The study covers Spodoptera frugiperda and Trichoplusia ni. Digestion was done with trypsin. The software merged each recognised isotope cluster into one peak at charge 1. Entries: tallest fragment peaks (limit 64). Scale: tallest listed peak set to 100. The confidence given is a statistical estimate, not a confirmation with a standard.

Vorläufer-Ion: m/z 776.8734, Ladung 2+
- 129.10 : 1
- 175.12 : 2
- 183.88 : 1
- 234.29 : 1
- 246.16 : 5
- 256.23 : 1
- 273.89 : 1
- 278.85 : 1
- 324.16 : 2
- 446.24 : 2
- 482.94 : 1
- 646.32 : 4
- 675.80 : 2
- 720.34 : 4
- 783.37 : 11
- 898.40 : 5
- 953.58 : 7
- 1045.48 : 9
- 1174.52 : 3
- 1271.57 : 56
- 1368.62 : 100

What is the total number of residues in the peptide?
14 amino acid residues.

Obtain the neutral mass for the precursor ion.
1551.732 Da, found by subtracting 1.00728 from the m/z and multiplying the difference by 2.

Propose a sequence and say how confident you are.
IAPPEFDHAEAEAR, 99%

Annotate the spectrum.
{"y1+": 175.12, "y2+": 246.16, "PPE internal": 324.16, "y4+": 446.24, "y6+": 646.32, "y12-H2O++": 675.80, "y13++": 720.34, "y7+": 783.37, "y8+": 898.40, "y9+": 1045.48, "y10+": 1174.52, "y11+": 1271.57, "y12+": 1368.62}

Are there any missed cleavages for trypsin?
No, none.

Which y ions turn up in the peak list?
y1, y2, y4, y6, y7, y8, y9, y10, y11, y12 and y13.

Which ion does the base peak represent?
m/z 1368.62 = y12+; the last 12 residues (PPEFDHAEAEAR), charge 1+.

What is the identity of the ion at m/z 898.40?
You are looking at y8+ at m/z 898.40, which corresponds to the last 8 residues (DHAEAEAR), charge 1+.